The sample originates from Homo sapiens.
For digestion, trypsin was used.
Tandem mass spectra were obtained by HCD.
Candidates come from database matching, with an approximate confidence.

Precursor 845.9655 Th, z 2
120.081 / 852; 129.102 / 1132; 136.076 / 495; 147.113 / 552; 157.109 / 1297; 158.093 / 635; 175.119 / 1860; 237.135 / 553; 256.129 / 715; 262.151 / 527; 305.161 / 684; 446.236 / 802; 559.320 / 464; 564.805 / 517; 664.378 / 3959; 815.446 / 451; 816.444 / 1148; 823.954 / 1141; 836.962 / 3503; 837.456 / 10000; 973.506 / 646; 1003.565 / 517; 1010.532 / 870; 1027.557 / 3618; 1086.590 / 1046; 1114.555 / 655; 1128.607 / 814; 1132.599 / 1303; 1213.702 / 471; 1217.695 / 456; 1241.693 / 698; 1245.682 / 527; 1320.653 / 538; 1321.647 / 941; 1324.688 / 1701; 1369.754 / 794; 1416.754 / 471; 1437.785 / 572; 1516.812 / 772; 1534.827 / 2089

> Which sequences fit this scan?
{"RPLPLTFSDTLQFR": 0.99}

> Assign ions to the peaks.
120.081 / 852 [immonium F]; 129.102 / 1132 [unassigned]; 136.076 / 495 [unassigned]; 147.113 / 552 [unassigned]; 157.109 / 1297 [y1-H2O]; 158.093 / 635 [y1-NH3]; 175.119 / 1860 [y1]; 237.135 / 553 [b2-NH3]; 256.129 / 715 [unassigned]; 262.151 / 527 [unassigned]; 305.161 / 684 [y2-NH3]; 446.236 / 802 [unassigned]; 559.320 / 464 [unassigned]; 564.805 / 517 [b10++]; 664.378 / 3959 [y5]; 815.446 / 451 [unassigned]; 816.444 / 1148 [unassigned]; 823.954 / 1141 [unassigned]; 836.962 / 3503 [parent-H2O++]; 837.456 / 10000 [parent-NH3++]; 973.506 / 646 [unassigned]; 1003.565 / 517 [unassigned]; 1010.532 / 870 [b9-NH3]; 1027.557 / 3618 [b9]; 1086.590 / 1046 [unassigned]; 1114.555 / 655 [y9]; 1128.607 / 814 [b10]; 1132.599 / 1303 [unassigned]; 1213.702 / 471 [a11]; 1217.695 / 456 [unassigned]; 1241.693 / 698 [b11]; 1245.682 / 527 [unassigned]; 1320.653 / 538 [unassigned]; 1321.647 / 941 [unassigned]; 1324.688 / 1701 [y11]; 1369.754 / 794 [b12]; 1416.754 / 471 [unassigned]; 1437.785 / 572 [y12]; 1516.812 / 772 [b13]; 1534.827 / 2089 [y13]

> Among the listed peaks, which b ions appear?
b9, b10, b11, b12 and b13.

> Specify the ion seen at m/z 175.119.
The signal at m/z 175.119 corresponds to y1, namely the last residue (R), charge 1+.

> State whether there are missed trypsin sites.
No site was missed.